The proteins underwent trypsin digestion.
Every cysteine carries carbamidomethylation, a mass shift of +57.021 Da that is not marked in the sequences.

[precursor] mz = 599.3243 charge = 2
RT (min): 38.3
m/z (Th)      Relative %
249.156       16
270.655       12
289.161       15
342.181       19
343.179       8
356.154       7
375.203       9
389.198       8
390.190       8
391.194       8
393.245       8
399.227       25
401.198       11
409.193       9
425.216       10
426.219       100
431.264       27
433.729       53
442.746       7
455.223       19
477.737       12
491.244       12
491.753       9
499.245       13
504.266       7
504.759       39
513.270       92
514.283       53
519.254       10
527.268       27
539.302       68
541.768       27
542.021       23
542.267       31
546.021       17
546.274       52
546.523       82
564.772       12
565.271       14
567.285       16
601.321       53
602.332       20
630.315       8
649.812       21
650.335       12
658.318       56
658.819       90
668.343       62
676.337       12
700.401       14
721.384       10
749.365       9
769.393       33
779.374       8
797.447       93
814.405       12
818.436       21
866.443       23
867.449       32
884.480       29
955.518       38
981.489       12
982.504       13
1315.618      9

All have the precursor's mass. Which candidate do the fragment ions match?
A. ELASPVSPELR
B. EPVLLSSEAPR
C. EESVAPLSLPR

The answer is A, ELASPVSPELR. How many b and y ions does each candidate match? 8 for A, 0 for B and 0 for C.

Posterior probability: 0.99
Ions assigned:
* 399.227 = y7++
* 401.198 = b4
* 442.746 = y8++
* 601.321 = y5
* 700.401 = y6
* 797.447 = y7
* 867.449 = y8-NH3
* 884.480 = y8
* 955.518 = y9